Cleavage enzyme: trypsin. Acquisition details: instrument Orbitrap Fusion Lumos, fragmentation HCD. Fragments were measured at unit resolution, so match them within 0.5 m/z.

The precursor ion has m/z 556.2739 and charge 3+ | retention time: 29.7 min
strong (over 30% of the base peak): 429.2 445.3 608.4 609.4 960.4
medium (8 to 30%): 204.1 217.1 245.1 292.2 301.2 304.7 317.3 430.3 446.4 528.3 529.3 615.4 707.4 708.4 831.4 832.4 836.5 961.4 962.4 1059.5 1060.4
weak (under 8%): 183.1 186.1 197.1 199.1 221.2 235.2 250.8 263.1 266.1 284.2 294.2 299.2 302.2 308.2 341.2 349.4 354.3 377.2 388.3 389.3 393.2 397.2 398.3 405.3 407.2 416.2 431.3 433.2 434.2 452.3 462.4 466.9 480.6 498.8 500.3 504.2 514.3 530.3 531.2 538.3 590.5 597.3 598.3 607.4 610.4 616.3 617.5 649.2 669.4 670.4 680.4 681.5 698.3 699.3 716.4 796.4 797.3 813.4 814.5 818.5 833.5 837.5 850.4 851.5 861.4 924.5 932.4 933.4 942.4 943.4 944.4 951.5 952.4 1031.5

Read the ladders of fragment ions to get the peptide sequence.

The precursor, m/z 556.2739 with charge state 3+, has neutral mass 1665.800 Da.

y series | from C-terminus | start H2O + H+ (19.018):
y2 204.1: +185.1 = possibly A + N, or G + K/Q (order not shown)
y3 317.3: +113.2 = L/I
y4 388.3: +71.0 = A
y5 445.3: +57.0 = G
y6 608.4: +163.1 = Y
y7 707.4: +99.0 = V
y8 836.5: +129.1 = E
y9 951.5: +115.0 = D
From the last y ion up to MH+: 715.3 = a gap that this step does not resolve

b series, N-terminal residue first, counted from a proton (1.007):
b2 301.2: +300.2 = possibly H + Y, or N + W (order not shown)
b3 429.2: +128.0 = K/Q
b4 528.3: +99.1 = V
b5 615.4: +87.1 = S
b6 716.4: +101.0 = T
b7 831.4: +115.0 = D
b8 960.4: +129.0 = E
b9 1059.5: +99.1 = V

What the steps support is [300.2](K/Q)VSTDEVYGAL[185.1]; they leave the rest open. Mass does not tell L from I, so L stands for either.

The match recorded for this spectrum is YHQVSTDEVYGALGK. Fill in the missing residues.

YH weighs 300.122, for the gap of 300.2.
GK weighs 185.116, for the gap of 185.1.
The whole peptide comes to 1665.800 Da, against 1665.800 measured.

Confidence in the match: 0.99
Marked peaks: 204.1 = y2 | 317.3 = y3 | 388.3 = y4 | 445.3 = y5 | 608.4 = y6 | 304.7 = y6(2+) | 707.4 = y7 | 354.3 = y7(2+) | 836.5 = y8 | 951.5 = y9 | 301.2 = b2 | 429.2 = b3 | 528.3 = b4 | 615.4 = b5 | 716.4 = b6 | 831.4 = b7 | 960.4 = b8 | 1059.5 = b9 | 597.3 = b5-H2O | 698.3 = b6-H2O | 430.3 = b3 iso1 | 446.4 = y5 iso1 | 529.3 = b4 iso1 | 609.4 = y6 iso1 | 616.3 = b5 iso1 | 708.4 = y7 iso1 | 832.4 = b7 iso1 | 837.5 = y8 iso1 | 952.4 = y9 iso1 | 961.4 = b8 iso1 | 1060.4 = b9 iso1